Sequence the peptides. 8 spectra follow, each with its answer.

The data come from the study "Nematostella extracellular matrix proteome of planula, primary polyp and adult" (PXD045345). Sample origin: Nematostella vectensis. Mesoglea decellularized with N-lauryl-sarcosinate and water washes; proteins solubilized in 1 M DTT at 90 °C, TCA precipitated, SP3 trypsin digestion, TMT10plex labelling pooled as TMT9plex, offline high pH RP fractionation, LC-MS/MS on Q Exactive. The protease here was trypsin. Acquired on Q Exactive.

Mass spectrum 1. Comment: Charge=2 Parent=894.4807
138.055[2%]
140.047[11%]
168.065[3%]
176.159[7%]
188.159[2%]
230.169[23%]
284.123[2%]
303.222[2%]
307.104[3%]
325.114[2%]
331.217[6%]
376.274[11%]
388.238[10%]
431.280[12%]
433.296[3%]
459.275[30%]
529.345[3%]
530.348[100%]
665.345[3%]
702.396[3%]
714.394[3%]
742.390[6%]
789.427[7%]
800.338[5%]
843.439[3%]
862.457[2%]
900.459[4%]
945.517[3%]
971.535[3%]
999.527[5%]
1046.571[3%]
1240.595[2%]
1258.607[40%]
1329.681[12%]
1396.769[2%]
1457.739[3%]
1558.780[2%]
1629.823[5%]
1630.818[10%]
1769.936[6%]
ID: [+229.1629]-TGAPGETGVSGDPGK[+229.1629] (prob. 0.99)
Precursor error: +0.1 ppm
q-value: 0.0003
Protein: Uncharacterized protein (NEMVEDRAFT_v1g205488, A7S1U6)
Protein's organism: Nematostella vectensis
Order taken from the database: P4-E6, G11-D12
Assigned peaks:
138.055[2%] (unassigned)
140.047[11%] (unassigned)
168.065[3%] (unassigned)
176.159[7%] (unassigned)
188.159[2%] (unassigned)
230.169[23%] (tag ion)
284.123[2%] (internal PGE)
303.222[2%] (a1)
307.104[3%] (unassigned)
325.114[2%] (unassigned)
331.217[6%] (b1)
376.274[11%] (y1)
388.238[10%] (b2)
431.280[12%] (a3)
433.296[3%] (y2)
459.275[30%] (b3)
529.345[3%] (unassigned)
530.348[100%] (y3)
665.345[3%] (y12 2+)
702.396[3%] (y5)
714.394[3%] (a6)
742.390[6%] (b6)
789.427[7%] (y6)
800.338[5%] (unassigned)
843.439[3%] (b7)
862.457[2%] (unassigned)
900.459[4%] (b8)
945.517[3%] (y8)
971.535[3%] (a9)
999.527[5%] (b9)
1046.571[3%] (y9)
1240.595[2%] (b12-H2O)
1258.607[40%] (b12)
1329.681[12%] (y12)
1396.769[2%] (unassigned)
1457.739[3%] (y14)
1558.780[2%] (unassigned)
1629.823[5%] (unassigned)
1630.818[10%] (unassigned)
1769.936[6%] (unassigned)

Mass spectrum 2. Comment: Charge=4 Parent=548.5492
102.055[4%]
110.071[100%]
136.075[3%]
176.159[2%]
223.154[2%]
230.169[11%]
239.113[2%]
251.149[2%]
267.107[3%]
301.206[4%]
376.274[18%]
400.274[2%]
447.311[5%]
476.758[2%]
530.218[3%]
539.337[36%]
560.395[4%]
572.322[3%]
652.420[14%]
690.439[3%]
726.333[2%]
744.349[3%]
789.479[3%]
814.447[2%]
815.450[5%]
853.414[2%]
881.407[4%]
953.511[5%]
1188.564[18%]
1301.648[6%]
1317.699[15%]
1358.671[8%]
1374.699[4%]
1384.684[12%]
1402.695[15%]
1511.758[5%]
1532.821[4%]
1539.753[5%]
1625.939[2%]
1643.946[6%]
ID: [+229.1629]-AVGSDEREDITHLYK[+229.1629] (prob. 0.98)
Precursor error: -0.4 ppm
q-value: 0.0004
Protein: Transglutaminase-like domain-containing protein (NEMVEDRAFT_v1g97278, A7RXW8)
Protein's organism: Nematostella vectensis
Order taken from the database: G3-D5, E6-D9
Assigned peaks:
102.055[4%] (Imm-E)
110.071[100%] (Imm-H)
136.075[3%] (Imm-Y)
176.159[2%] (unassigned)
223.154[2%] (internal HL-CO)
230.169[11%] (tag ion)
239.113[2%] (internal TH)
251.149[2%] (internal HL)
267.107[3%] (unassigned)
301.206[4%] (b1)
376.274[18%] (y1)
400.274[2%] (b2)
447.311[5%] (unassigned)
476.758[2%] (unassigned)
530.218[3%] (internal DERE)
539.337[36%] (y2)
560.395[4%] (unassigned)
572.322[3%] (unassigned)
652.420[14%] (y3)
690.439[3%] (unassigned)
726.333[2%] (unassigned)
744.349[3%] (unassigned)
789.479[3%] (y4)
814.447[2%] (unassigned)
815.450[5%] (unassigned)
853.414[2%] (unassigned)
881.407[4%] (unassigned)
953.511[5%] (unassigned)
1188.564[18%] (b9)
1301.648[6%] (b10)
1317.699[15%] (unassigned)
1358.671[8%] (unassigned)
1374.699[4%] (a11)
1384.684[12%] (b11-H2O)
1402.695[15%] (b11)
1511.758[5%] (a12)
1532.821[4%] (y10)
1539.753[5%] (b12)
1625.939[2%] (unassigned)
1643.946[6%] (unassigned)

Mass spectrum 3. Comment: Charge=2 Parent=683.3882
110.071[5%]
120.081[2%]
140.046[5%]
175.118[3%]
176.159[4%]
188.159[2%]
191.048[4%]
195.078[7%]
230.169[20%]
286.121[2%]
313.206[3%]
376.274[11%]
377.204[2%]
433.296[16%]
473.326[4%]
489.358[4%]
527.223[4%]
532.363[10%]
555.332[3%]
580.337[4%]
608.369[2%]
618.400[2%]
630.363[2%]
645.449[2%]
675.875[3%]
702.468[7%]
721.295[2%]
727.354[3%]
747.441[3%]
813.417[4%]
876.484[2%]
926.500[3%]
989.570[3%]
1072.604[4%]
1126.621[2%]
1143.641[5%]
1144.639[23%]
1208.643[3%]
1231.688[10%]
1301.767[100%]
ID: [+229.1629]-M[+15.9949]LEEELK[+229.1629] (prob. 0.90)
Precursor error: -0.6 ppm
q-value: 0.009
Protein: Uncharacterized protein (NEMVEDRAFT_v1g232720, A7S562)
Protein's organism: Nematostella vectensis
Order taken from the database: none
Assigned peaks:
110.071[5%] (unassigned)
120.081[2%] (unassigned)
140.046[5%] (unassigned)
175.118[3%] (unassigned)
176.159[4%] (unassigned)
188.159[2%] (unassigned)
191.048[4%] (unassigned)
195.078[7%] (unassigned)
230.169[20%] (tag ion)
286.121[2%] (unassigned)
313.206[3%] (unassigned)
376.274[11%] (y1)
377.204[2%] (b1)
433.296[16%] (unassigned)
473.326[4%] (unassigned)
489.358[4%] (y2)
527.223[4%] (unassigned)
532.363[10%] (unassigned)
555.332[3%] (b3-CH4SO)
580.337[4%] (unassigned)
608.369[2%] (unassigned)
618.400[2%] (y3)
630.363[2%] (unassigned)
645.449[2%] (unassigned)
675.875[3%] (unassigned)
702.468[7%] (unassigned)
721.295[2%] (unassigned)
727.354[3%] (unassigned)
747.441[3%] (y4)
813.417[4%] (b5-CH4SO)
876.484[2%] (y5)
926.500[3%] (b6-CH4SO)
989.570[3%] (y6)
1072.604[4%] (unassigned)
1126.621[2%] (unassigned)
1143.641[5%] (unassigned)
1144.639[23%] (unassigned)
1208.643[3%] (unassigned)
1231.688[10%] (unassigned)
1301.767[100%] (unassigned)

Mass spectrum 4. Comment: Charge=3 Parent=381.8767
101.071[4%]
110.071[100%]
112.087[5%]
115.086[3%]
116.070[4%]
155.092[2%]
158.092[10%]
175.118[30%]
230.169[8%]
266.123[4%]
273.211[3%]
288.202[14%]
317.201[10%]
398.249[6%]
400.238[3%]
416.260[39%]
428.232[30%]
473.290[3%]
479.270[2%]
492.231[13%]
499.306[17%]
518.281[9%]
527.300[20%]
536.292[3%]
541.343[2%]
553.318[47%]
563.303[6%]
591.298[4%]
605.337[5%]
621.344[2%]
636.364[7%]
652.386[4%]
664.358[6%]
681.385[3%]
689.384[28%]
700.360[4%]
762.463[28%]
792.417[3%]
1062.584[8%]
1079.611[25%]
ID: [+229.1629]-DM[+15.9949]VHQLR (prob. 0.99)
Precursor error: +1.2 ppm
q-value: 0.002
Protein: DnaJ homolog subfamily A member 1 (NEMVEDRAFT_v1g241689, A7RZ26)
Protein's organism: Nematostella vectensis
Order taken from the database: D1-M2
Assigned peaks:
101.071[4%] (Imm-Q)
110.071[100%] (Imm-H)
112.087[5%] (Imm-R-NH3)
115.086[3%] (unassigned)
116.070[4%] (unassigned)
155.092[2%] (unassigned)
158.092[10%] (y1-NH3)
175.118[30%] (y1)
230.169[8%] (tag ion)
266.123[4%] (internal HQ)
273.211[3%] (unassigned)
288.202[14%] (y2)
317.201[10%] (a1)
398.249[6%] (y3-H2O)
400.238[3%] (unassigned)
416.260[39%] (y3)
428.232[30%] (b2-CH4SO)
473.290[3%] (unassigned)
479.270[2%] (unassigned)
492.231[13%] (b2)
499.306[17%] (unassigned)
518.281[9%] (unassigned)
527.300[20%] (b3-CH4SO)
536.292[3%] (y4-NH3)
541.343[2%] (unassigned)
553.318[47%] (y4)
563.303[6%] (a3)
591.298[4%] (b3)
605.337[5%] (unassigned)
621.344[2%] (unassigned)
636.364[7%] (unassigned)
652.386[4%] (y5)
664.358[6%] (b4-CH4SO)
681.385[3%] (unassigned)
689.384[28%] (unassigned)
700.360[4%] (unassigned)
762.463[28%] (unassigned)
792.417[3%] (b5-CH4SO)
1062.584[8%] (unassigned)
1079.611[25%] (unassigned)

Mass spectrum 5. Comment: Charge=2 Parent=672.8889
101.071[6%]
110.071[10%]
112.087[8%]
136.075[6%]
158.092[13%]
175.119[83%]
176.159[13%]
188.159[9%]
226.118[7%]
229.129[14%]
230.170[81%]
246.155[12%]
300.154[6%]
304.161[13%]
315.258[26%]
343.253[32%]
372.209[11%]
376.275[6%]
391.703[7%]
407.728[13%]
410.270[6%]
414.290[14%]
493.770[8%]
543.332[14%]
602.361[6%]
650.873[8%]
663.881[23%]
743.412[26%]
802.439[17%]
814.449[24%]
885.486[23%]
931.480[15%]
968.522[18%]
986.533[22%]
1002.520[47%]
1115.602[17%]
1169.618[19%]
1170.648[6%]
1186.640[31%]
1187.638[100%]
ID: [+229.1629]-LAEEAAATIAR (prob. 0.99)
Precursor error: +1.5 ppm
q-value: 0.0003
Protein: TOG domain-containing protein (NEMVEDRAFT_v1g94089, A7RUW5)
Protein's organism: Nematostella vectensis
Order taken from the database: E4-A5
Assigned peaks:
101.071[6%] (unassigned)
110.071[10%] (unassigned)
112.087[8%] (Imm-R-NH3)
136.075[6%] (unassigned)
158.092[13%] (y1-NH3)
175.119[83%] (y1)
176.159[13%] (unassigned)
188.159[9%] (unassigned)
226.118[7%] (unassigned)
229.129[14%] (y2-NH3)
230.170[81%] (tag ion)
246.155[12%] (y2)
300.154[6%] (unassigned)
304.161[13%] (unassigned)
315.258[26%] (a1)
343.253[32%] (b1)
372.209[11%] (unassigned)
376.275[6%] (unassigned)
391.703[7%] (unassigned)
407.728[13%] (unassigned)
410.270[6%] (unassigned)
414.290[14%] (b2)
493.770[8%] (unassigned)
543.332[14%] (b3)
602.361[6%] (y6)
650.873[8%] (unassigned)
663.881[23%] (precursor-H2O 2+)
743.412[26%] (b5)
802.439[17%] (y8)
814.449[24%] (b6)
885.486[23%] (b7)
931.480[15%] (y9)
968.522[18%] (b8-H2O)
986.533[22%] (b8)
1002.520[47%] (y10)
1115.602[17%] (unassigned)
1169.618[19%] (unassigned)
1170.648[6%] (b10)
1186.640[31%] (unassigned)
1187.638[100%] (unassigned)

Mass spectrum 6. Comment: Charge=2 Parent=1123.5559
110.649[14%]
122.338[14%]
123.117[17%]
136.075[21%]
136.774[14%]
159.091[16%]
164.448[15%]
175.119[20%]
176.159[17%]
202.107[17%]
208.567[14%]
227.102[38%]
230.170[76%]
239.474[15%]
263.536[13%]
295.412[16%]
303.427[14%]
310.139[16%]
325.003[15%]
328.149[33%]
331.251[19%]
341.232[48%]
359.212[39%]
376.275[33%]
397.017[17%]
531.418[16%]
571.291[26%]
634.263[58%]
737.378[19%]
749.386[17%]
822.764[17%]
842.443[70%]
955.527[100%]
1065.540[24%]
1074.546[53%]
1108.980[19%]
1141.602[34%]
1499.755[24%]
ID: [+229.1629]-EPDASLIWTQELPETSNS (prob. 0.90)
Precursor error: +0.9 ppm
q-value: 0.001
Protein: MARVEL domain-containing protein (NEMVEDRAFT_v1g203682, A7RXQ1)
Protein's organism: Nematostella vectensis
Order taken from the database: P2-D3, A4-L6, T9-E11, P13-S18
Assigned peaks:
110.649[14%] (unassigned)
122.338[14%] (unassigned)
123.117[17%] (unassigned)
136.075[21%] (unassigned)
136.774[14%] (unassigned)
159.091[16%] (Imm-W)
164.448[15%] (unassigned)
175.119[20%] (unassigned)
176.159[17%] (unassigned)
202.107[17%] (unassigned)
208.567[14%] (unassigned)
227.102[38%] (unassigned)
230.170[76%] (tag ion)
239.474[15%] (unassigned)
263.536[13%] (unassigned)
295.412[16%] (unassigned)
303.427[14%] (unassigned)
310.139[16%] (internal PET-H2O)
325.003[15%] (unassigned)
328.149[33%] (internal PET)
331.251[19%] (unassigned)
341.232[48%] (unassigned)
359.212[39%] (b1)
376.275[33%] (unassigned)
397.017[17%] (unassigned)
531.418[16%] (unassigned)
571.291[26%] (b3)
634.263[58%] (y6)
737.378[19%] (unassigned)
749.386[17%] (unassigned)
822.764[17%] (unassigned)
842.443[70%] (b6)
955.527[100%] (b7)
1065.540[24%] (unassigned)
1074.546[53%] (unassigned)
1108.980[19%] (unassigned)
1141.602[34%] (b8)
1499.755[24%] (b11)

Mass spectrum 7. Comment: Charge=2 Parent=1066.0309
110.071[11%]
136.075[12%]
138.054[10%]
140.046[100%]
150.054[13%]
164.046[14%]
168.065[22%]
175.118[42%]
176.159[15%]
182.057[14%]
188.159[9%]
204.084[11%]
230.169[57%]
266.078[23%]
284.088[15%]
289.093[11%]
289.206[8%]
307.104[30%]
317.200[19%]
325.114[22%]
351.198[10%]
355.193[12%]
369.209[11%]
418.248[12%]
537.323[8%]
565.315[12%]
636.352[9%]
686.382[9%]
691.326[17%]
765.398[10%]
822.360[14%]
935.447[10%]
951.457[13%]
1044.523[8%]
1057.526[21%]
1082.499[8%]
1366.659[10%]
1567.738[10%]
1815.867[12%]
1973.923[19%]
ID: [+229.1629]-STFAEGEMIYSPVSVER (prob. 0.99)
Precursor error: -1.6 ppm
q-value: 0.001
Protein: Myosin motor domain-containing protein (NEMVEDRAFT_v1g30268, A7RSH2)
Protein's organism: Nematostella vectensis
Order taken from the database: G6-E7, I9-S11, P12-E16
Assigned peaks:
110.071[11%] (unassigned)
136.075[12%] (Imm-Y)
138.054[10%] (unassigned)
140.046[100%] (unassigned)
150.054[13%] (unassigned)
164.046[14%] (unassigned)
168.065[22%] (unassigned)
175.118[42%] (y1)
176.159[15%] (unassigned)
182.057[14%] (unassigned)
188.159[9%] (unassigned)
204.084[11%] (unassigned)
230.169[57%] (tag ion)
266.078[23%] (unassigned)
284.088[15%] (unassigned)
289.093[11%] (unassigned)
289.206[8%] (a1)
307.104[30%] (unassigned)
317.200[19%] (b1)
325.114[22%] (unassigned)
351.198[10%] (unassigned)
355.193[12%] (unassigned)
369.209[11%] (unassigned)
418.248[12%] (b2)
537.323[8%] (a3)
565.315[12%] (b3)
636.352[9%] (b4)
686.382[9%] (y6)
691.326[17%] (unassigned)
765.398[10%] (b5)
822.360[14%] (unassigned)
935.447[10%] (unassigned)
951.457[13%] (b7)
1044.523[8%] (unassigned)
1057.526[21%] (unassigned)
1082.499[8%] (b8)
1366.659[10%] (y12)
1567.738[10%] (unassigned)
1815.867[12%] (unassigned)
1973.923[19%] (unassigned)

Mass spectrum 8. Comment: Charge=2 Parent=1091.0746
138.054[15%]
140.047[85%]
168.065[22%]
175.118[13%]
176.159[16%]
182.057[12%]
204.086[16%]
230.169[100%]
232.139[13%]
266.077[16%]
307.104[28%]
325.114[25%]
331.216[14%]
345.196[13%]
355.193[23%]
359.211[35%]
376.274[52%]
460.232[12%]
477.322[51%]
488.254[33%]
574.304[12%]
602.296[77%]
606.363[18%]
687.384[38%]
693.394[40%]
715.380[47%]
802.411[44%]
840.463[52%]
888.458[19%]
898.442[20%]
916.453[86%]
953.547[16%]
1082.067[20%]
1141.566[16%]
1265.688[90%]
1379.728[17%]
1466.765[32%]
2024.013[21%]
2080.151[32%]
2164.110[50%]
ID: [+229.1629]-EENISNPQSIFSETK[+229.1629] (prob. 0.99)
Precursor error: -0.9 ppm
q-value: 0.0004
Protein: Integrin beta (NEMVEDRAFT_v1g91193, A7RRW0)
Protein's organism: Nematostella vectensis
Order taken from the database: P7-Q8
Assigned peaks:
138.054[15%] (unassigned)
140.047[85%] (unassigned)
168.065[22%] (unassigned)
175.118[13%] (unassigned)
176.159[16%] (unassigned)
182.057[12%] (unassigned)
204.086[16%] (unassigned)
230.169[100%] (tag ion)
232.139[13%] (unassigned)
266.077[16%] (unassigned)
307.104[28%] (unassigned)
325.114[25%] (unassigned)
331.216[14%] (a1)
345.196[13%] (unassigned)
355.193[23%] (unassigned)
359.211[35%] (b1)
376.274[52%] (y1)
460.232[12%] (unassigned)
477.322[51%] (y2)
488.254[33%] (b2)
574.304[12%] (a3)
602.296[77%] (b3)
606.363[18%] (y3)
687.384[38%] (a4)
693.394[40%] (y4)
715.380[47%] (b4)
802.411[44%] (b5)
840.463[52%] (y5)
888.458[19%] (a6)
898.442[20%] (b6-H2O)
916.453[86%] (b6)
953.547[16%] (y6)
1082.067[20%] (precursor-H2O 2+)
1141.566[16%] (b8)
1265.688[90%] (y9)
1379.728[17%] (y10)
1466.765[32%] (y11)
2024.013[21%] (unassigned)
2080.151[32%] (unassigned)
2164.110[50%] (unassigned)